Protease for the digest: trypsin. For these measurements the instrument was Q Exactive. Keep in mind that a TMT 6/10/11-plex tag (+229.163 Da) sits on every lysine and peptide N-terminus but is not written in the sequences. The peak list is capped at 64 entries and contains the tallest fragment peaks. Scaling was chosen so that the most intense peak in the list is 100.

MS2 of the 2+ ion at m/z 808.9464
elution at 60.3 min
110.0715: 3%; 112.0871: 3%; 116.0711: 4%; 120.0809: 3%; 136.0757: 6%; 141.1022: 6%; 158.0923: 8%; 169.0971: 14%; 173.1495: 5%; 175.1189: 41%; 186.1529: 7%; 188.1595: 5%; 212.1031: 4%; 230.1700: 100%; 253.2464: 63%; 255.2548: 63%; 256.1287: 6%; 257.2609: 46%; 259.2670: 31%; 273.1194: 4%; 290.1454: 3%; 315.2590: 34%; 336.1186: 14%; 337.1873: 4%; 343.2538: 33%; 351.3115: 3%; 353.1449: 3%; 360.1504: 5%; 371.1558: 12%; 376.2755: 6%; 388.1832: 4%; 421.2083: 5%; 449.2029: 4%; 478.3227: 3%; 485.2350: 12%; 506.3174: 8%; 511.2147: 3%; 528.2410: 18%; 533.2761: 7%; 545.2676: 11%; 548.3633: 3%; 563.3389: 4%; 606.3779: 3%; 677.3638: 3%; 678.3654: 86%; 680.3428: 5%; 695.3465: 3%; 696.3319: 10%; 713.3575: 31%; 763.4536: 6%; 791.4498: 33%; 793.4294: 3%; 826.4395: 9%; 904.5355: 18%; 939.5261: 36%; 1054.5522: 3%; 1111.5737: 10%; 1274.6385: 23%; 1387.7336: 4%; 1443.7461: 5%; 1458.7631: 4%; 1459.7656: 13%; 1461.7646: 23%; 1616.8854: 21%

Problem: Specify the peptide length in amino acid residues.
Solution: Number of residues: 13.

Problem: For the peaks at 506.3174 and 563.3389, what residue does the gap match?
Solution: The difference is 57.0215, which corresponds to glycine (G), residue mass 57.0215.

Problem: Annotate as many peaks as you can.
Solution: 175.12 = y1, 290.15 = y2, 545.27 = y5, 713.36 = y7, 826.44 = y8, 939.53 = y9, 1054.55 = y10, 1111.57 = y11, 1274.64 = y12, 343.25 = b1, 506.32 = b2, 563.34 = b3, 678.37 = b4, 791.45 = b5, 904.54 = b6, 158.09 = y1-NH3, 273.12 = y2-NH3, 360.15 = y3-NH3, 528.24 = y5-NH3, 695.35 = y7-H2O, 696.33 = y7-NH3, 315.26 = a1, 478.32 = a2, 763.45 = a5, 1616.89 = precursor, 141.10 = PA-CO internal, 169.10 = PA internal, 256.13 = PAS internal, 336.12 = YGD internal, 337.19 = PAPA internal, 371.16 = PASD internal, 449.20 = YGDI internal, 112.09 = immonium R-NH3, 136.08 = immonium Y, 230.17 = cleaved tag

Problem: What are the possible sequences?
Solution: IYGDIIPAPASDR 99%

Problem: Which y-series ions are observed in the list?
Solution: y1, y2, y5, y7, y8, y9, y10, y11 and y12.

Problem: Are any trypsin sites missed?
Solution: Missed cleavages: none.

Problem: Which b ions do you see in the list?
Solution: b1, b2, b3, b4, b5 and b6.

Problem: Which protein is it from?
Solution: Succinate-semialdehyde dehydrogenase (KIW84_010327, A0A9D4YJN2, Pisum sativum), residues 215 to 227.